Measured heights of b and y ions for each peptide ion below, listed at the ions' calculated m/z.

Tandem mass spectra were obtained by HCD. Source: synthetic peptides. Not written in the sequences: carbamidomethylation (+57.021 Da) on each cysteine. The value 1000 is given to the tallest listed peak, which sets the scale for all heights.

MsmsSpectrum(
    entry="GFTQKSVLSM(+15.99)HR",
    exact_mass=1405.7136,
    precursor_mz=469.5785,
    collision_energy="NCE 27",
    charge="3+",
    masses=[156.5926, 175.1190, 205.0972, 230.1103, 273.6263, 306.1448, 312.1779, 325.1689, 330.1683, 379.7025, 423.2185, 434.2034, 459.2133, 474.7611, 487.2660, 546.2453, 551.2953, 562.2984, 601.8192, 649.3304, 659.3293, 675.3533, 748.3988, 758.3978, 845.4298, 861.4828, 973.5248],
    heights=[10, 90, 200, 130, 110, 50, 90, 20, 160, 20, 50, 20, 110, 10, 250, 570, 120, 50, 1000, 100, 340, 20, 150, 60, 130, 20, 60],
    label=["y(2)++", "y(1)", "b(2)", "y(3)++", "y(4)++", "b(3)", "y(2)", "b(6)++", "y(5)++", "y(6)++", "y(7)++", "b(4)", "y(3)", "b(9)++", "y(8)++", "y(4)", "y(9)++", "b(5)", "y(10)++", "b(6)", "y(5)", "y(11)++", "b(7)", "y(6)", "y(7)", "b(8)", "y(8)"]
)

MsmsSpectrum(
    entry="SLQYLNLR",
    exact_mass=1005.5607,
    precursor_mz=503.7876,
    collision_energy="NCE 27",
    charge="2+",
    masses=[175.1190, 201.1234, 258.1686, 288.2030, 329.1819, 402.2459, 403.7296, 460.2716, 492.2453, 515.3300, 678.3933, 806.4519],
    heights=[70, 370, 30, 80, 180, 270, 110, 20, 40, 430, 1000, 760],
    label=["y(1)", "b(2)", "y(4)++", "y(2)", "b(3)", "y(3)", "y(6)++", "y(7)++", "b(4)", "y(4)", "y(5)", "y(6)"]
)

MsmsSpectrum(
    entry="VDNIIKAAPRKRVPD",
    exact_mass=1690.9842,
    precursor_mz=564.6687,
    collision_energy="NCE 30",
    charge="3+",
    masses=[215.1026, 329.1456, 442.2296, 469.7802, 505.2987, 555.3137, 569.3462, 625.8882, 681.9200, 682.4302, 739.4517, 796.9652],
    heights=[158, 281, 105, 35, 193, 18, 386, 1000, 18, 263, 491, 421],
    label=["b(2)", "b(3)", "b(4)", "y(8)++", "y(9)++", "b(5)", "y(10)++", "y(11)++", "b(12)++", "y(12)++", "y(13)++", "y(14)++"]
)

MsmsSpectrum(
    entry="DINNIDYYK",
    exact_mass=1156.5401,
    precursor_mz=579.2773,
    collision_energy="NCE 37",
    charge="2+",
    masses=[147.1128, 229.1183, 310.1761, 343.1612, 457.2041, 473.2395, 588.2664, 701.3505, 815.3934, 929.4363],
    heights=[1000, 410, 850, 420, 520, 770, 830, 420, 250, 650],
    label=["y(1)", "b(2)", "y(2)", "b(3)", "b(4)", "y(3)", "y(4)", "y(5)", "y(6)", "y(7)"]
)